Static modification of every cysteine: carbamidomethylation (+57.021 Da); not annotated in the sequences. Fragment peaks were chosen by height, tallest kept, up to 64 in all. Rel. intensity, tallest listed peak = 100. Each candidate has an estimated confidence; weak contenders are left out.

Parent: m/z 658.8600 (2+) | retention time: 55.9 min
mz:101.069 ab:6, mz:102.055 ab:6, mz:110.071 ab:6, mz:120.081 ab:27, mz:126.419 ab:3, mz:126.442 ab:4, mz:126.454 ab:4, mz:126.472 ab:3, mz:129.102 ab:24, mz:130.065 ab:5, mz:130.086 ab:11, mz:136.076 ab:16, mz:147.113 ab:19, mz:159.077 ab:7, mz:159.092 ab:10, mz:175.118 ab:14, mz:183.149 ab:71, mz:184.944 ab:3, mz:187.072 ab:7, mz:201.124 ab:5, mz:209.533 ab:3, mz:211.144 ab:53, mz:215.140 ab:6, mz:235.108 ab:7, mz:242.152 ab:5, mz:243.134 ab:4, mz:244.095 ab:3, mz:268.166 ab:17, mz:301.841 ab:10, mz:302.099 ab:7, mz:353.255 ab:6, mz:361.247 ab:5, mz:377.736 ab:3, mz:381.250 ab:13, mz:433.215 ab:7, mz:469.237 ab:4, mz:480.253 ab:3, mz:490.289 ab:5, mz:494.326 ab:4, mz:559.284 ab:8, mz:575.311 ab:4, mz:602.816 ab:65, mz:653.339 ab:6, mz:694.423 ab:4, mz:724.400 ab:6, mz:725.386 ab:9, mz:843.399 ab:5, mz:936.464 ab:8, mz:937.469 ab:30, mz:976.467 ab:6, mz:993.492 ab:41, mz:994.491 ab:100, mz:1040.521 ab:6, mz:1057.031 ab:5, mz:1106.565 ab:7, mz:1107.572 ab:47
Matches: {"LPLGPDAYETLK": 0.99}
Mods: none
Precursor mass error: +2.3 ppm
Bond coverage: 8 of 11
Source protein: NAD(P)-binding protein (SMACR_08709, A0A8S8ZPM6)
Residues: 269-280
Measured neutral mass: 1315.705 Da
Order not shown by the fragments: L1-P2, P5-D6, T10-L11
Assignments: y1 (147.11) | y3 (361.25) | y4 (490.29) | y5 (653.34) | y6 (724.40) | y8 (936.46) | y9 (993.49) | y10 (1106.57) | b2 (211.14) | b4 (381.25) | y1-H2O (129.10) | y1-NH3 (130.09) | y9-NH3 (976.47) | b6-H2O (575.31) | a2 (183.15) | a4 (353.26) | internal PLG (268.17) | Imm-E (102.06) | Imm-Y (136.08)

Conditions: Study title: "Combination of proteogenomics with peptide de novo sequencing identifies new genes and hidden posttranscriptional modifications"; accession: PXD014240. The sample was taken from Sordaria macrospora. Experimental condition: strain: R19027 (wild type); genotype: wild type; genome: PRJNA391581; material: mycelium; time: 7 days; medium: BMM liquid medium; method: trypsin digestion, pH 8. Cleaved with trypsin.